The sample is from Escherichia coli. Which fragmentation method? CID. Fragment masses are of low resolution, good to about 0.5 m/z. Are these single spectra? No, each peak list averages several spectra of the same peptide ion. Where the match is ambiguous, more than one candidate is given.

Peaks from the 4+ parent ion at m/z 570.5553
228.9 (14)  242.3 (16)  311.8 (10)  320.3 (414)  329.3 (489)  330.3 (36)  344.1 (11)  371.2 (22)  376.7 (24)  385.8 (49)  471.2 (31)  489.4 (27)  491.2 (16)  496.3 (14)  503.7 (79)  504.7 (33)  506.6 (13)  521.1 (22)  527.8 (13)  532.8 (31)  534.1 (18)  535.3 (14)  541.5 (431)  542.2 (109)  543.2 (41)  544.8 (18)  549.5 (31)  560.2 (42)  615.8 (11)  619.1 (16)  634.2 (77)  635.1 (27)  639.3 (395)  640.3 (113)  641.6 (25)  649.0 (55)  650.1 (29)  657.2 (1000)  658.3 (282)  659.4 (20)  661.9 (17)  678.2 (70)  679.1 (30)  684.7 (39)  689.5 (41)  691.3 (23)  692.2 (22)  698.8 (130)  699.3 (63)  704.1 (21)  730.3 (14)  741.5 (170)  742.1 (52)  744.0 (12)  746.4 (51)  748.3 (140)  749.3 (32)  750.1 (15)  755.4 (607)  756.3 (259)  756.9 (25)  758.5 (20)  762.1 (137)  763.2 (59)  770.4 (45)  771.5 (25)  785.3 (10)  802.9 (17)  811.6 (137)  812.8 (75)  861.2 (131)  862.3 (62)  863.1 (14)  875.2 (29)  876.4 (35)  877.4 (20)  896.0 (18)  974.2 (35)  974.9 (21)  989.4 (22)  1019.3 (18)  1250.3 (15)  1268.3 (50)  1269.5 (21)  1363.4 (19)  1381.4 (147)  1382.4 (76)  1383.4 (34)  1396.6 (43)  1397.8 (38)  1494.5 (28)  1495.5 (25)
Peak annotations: y(6)(2+) at 329.3, b(4) at 521.1, y(5)-H2O at 542.2, y(5) at 560.2, b(5) at 634.2, b(5) isotope at 635.1, y(6)-H2O at 639.3, y(6)-H2O isotope at 640.3, y(6) at 657.2, y(6) isotope at 658.3, b(12)(2+) at 698.8, b(13)(2+) at 755.4, b(6) at 762.1, b(6) isotope at 763.2, y(7) at 770.4, y(7) isotope at 771.5, b(14)(2+) at 811.6, b(12) at 1396.6
Leading candidate: LDYELKPMDFSGIIPALQTK
Posterior probability: 99%
Molecular formula: C105H167N23O31S
Calculated mass: 2278.1919 Da
Bond coverage: 7 of 19
Source protein: Glutamine-binding periplasmic protein (glnH, P0AEQ3)
Position in protein: 63-82
Taxon: Escherichia coli
Order not shown by the fragments: L1-E4, P7-G12, A16-K20